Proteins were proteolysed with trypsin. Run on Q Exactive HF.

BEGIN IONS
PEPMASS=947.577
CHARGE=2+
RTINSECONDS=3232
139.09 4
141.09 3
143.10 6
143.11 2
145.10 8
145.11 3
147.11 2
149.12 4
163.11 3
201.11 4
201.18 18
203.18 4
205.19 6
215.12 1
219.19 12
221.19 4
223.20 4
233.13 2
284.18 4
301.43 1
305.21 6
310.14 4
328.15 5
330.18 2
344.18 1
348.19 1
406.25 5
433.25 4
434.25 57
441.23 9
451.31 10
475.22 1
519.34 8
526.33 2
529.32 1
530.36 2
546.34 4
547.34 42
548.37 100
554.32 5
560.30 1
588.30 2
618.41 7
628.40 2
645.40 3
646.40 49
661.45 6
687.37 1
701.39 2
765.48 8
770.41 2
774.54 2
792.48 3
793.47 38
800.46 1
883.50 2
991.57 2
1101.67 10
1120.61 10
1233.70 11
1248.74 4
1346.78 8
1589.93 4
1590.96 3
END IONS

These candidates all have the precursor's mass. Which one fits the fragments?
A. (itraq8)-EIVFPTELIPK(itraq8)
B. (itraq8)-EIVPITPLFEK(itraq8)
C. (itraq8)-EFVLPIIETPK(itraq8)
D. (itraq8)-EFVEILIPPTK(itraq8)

A. Count the b and y ions that match: 14 for A, 5 for B, 6 for C and 2 for D.

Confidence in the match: almost certain
Fragment assignments: y1+ = 451.31; y2+ = 548.37; y3+ = 661.45; y4+ = 774.54; y7+ = 1101.67; y8+ = 1248.74; b1+ = 434.25; b2+ = 547.34; b3+ = 646.40; b4+ = 793.47; b6+ = 991.57; b7+ = 1120.61; b8+ = 1233.70; b9+ = 1346.78; y2-H2O+ = 530.36; b2-H2O+ = 529.32; b3-H2O+ = 628.40; a1+ = 406.25; a2+ = 519.34; a3+ = 618.41; a4+ = 765.48; int PTE-H2O = 310.14; int PTE = 328.15; int TEL = 344.18; int PTEL = 441.23; int PTELI = 554.32; intact tag = 305.21